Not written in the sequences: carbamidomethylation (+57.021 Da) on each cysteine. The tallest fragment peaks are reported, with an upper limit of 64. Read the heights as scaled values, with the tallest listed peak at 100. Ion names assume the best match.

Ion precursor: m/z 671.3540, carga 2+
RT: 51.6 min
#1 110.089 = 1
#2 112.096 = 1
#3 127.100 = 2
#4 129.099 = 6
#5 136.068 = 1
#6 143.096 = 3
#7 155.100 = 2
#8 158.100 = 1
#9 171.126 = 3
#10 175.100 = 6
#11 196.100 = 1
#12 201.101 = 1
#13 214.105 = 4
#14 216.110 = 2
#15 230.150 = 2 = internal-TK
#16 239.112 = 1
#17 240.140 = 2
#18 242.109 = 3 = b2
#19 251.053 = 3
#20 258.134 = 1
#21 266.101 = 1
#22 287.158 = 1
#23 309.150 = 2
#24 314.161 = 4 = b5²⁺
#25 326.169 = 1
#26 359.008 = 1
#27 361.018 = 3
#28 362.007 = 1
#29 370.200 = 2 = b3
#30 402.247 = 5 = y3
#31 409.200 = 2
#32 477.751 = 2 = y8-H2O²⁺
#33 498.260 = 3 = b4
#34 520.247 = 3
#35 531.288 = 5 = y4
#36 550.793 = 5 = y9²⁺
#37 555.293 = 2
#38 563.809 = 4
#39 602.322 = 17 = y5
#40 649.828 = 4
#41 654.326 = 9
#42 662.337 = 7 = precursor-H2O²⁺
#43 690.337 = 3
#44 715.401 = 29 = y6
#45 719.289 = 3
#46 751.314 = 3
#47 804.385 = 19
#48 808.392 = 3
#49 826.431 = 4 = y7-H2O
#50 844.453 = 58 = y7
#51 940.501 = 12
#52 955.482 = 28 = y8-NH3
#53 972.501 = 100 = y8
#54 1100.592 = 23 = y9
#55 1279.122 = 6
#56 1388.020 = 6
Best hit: (+26.02)-NTKQEIAEINR (0.85)
Calculated monoisotopic mass: 1340.7048 Da | Precursor error: -8.5 ppm | Cleavages seen: 7 of 10 | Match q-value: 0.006 | Observed mass: 1340.693 Da | Residues the ladder does not order: N1-T2, I9-R11

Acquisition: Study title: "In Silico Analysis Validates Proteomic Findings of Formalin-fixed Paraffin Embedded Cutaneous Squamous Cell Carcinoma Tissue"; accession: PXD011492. Species sampled: Homo sapiens. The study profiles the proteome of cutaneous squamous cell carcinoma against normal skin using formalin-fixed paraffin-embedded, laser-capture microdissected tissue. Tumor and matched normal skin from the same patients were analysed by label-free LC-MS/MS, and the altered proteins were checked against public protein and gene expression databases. Recorded for this sample: material: skin tissue, formalin-fixed paraffin-embedded, laser-capture microdissected; clinical group: cutaneous squamous cell carcinoma tumor. The proteins were cleaved with trypsin. Source instrument: LTQ Orbitrap.